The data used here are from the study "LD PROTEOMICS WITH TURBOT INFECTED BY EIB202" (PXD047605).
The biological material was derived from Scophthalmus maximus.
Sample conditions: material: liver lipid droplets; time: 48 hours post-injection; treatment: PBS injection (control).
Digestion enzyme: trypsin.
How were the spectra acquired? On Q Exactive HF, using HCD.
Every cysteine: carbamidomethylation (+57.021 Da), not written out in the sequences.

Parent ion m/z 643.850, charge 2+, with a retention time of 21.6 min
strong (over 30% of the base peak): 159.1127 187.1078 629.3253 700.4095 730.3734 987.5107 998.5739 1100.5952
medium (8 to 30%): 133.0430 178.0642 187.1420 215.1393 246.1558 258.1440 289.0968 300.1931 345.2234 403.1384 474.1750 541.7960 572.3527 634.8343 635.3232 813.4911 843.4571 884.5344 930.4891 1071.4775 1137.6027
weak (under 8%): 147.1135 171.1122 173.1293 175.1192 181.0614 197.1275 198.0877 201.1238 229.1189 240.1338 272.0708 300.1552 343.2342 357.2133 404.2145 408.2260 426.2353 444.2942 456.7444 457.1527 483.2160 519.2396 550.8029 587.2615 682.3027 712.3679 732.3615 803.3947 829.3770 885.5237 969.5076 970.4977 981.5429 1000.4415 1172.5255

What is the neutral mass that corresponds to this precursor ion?
Subtract 1.00728 from the m/z and multiply the result by 2: 1285.685 Da.

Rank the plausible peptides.
SVIGSITPQQEK (prob. 99%)

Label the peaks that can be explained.
| m/z | ion |
|---|---|
| 147.1135 | y1 |
| 159.1127 | a2 |
| 171.1122 | internal IG |
| 173.1293 | internal SI-CO |
| 187.1078 | b2 |
| 201.1238 | internal SI |
| 258.1440 | y2-H2O |
| 300.1931 | b3 |
| 357.2133 | b4 |
| 404.2145 | y3 |
| 426.2353 | b5-H2O |
| 456.7444 | y8-H2O++ |
| 541.7960 | y10-H2O++ |
| 550.8029 | y10++ |
| 629.3253 | y5 |
| 712.3679 | y6-H2O |
| 730.3734 | y6 |
| 843.4571 | y7 |
| 930.4891 | y8 |
| 969.5076 | y9-H2O |
| 987.5107 | y9 |
| 1100.5952 | y10 |
Probably co-isolated: LTAGNFYGDAEK [z=2] - b2 215.1393, y5 519.2396, y6 682.3027, y7 829.3770, y9 1000.4415, y10 1071.4775, y11 1172.5255